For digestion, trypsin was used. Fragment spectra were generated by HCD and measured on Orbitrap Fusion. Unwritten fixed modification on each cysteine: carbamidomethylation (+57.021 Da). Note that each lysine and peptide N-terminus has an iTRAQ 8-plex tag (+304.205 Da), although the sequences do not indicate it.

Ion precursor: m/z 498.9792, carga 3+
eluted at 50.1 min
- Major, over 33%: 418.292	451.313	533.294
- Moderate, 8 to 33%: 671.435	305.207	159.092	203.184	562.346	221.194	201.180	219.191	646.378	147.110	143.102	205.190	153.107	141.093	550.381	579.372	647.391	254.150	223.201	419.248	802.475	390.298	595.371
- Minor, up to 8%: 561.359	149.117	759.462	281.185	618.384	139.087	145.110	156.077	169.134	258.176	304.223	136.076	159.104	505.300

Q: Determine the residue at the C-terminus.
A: Lysine [K].

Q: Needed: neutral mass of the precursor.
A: Neutral mass: 1493.916 Da; formula: (m/z − 1.00728) × 3.

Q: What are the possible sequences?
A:
#1 NNILWVK (confidence 99%)

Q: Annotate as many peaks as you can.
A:
159.09 → immonium W
305.21 → intact tag
419.25 → b1
451.31 → y1
505.30 → a2
533.29 → b2
550.38 → y2
618.38 → a3
646.38 → b3
759.46 → b4

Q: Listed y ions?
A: y1 and y2.